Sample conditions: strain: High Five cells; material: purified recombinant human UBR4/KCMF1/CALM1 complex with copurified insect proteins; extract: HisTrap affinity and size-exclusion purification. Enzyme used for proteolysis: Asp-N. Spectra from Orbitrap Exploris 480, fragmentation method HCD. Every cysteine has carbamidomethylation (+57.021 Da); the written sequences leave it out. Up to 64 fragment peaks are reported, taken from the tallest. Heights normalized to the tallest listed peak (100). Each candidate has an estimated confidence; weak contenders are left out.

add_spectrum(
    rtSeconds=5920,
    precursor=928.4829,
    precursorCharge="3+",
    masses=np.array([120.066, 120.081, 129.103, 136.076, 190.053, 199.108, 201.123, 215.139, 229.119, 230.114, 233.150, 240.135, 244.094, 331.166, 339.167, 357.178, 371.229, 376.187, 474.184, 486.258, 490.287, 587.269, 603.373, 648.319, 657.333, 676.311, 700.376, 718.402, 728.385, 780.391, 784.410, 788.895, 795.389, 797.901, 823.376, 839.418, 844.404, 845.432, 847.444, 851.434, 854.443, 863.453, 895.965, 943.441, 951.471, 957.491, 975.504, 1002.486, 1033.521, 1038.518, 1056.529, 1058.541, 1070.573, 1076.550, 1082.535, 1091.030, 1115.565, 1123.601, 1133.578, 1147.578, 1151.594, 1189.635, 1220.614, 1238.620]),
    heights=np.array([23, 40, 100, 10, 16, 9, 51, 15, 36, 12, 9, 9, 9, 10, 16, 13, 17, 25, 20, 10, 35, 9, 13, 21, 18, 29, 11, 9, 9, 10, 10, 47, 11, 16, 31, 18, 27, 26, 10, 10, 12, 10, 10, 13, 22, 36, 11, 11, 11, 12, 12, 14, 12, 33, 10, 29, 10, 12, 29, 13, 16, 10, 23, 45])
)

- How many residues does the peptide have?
  A total of 24 residues.

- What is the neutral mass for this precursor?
  Neutral mass: 2782.427 Da; formula: (m/z − 1.00728) × 3.

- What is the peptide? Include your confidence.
  - DLFYHFKSISPTGTITQEDIKEIT 90%

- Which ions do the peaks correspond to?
  y1 120.066 | Imm-F 120.081 | Imm-Y 136.076 | internal PT 199.108 | a2 201.123 | y2-H2O 215.139 | b2 229.119 | internal TQ 230.114 | y2 233.150 | internal PTGT 357.178 | internal IKE 371.229 | b3 376.187 | internal TQED 474.184 | internal EDIK 486.258 | y4 490.287 | y5 603.373 | a5 648.319 | b5 676.311 | y6 718.402 | b14-H2O++ 788.895 | a6 795.389 | b14++ 797.901 | b6 823.376 | b15-H2O++ 845.432 | y7 847.444 | b15++ 854.443 | b16-H2O++ 895.965 | b7 951.471 | y8-H2O 957.491 | y8 975.504 | b18++ 1033.521 | y9-H2O 1058.541 | y9 1076.550 | b19++ 1091.030 | a9 1123.601 | b9-H2O 1133.578 | b20++ 1147.578 | b9 1151.594 | y10 1189.635 | b10-H2O 1220.614 | b10 1238.620

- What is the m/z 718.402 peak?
  m/z: 718.402 | Ion: y6 | Description: the last 6 residues (DIKEIT), charge 1+

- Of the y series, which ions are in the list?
  y1, y2, y4, y5, y6, y7, y8, y9 and y10.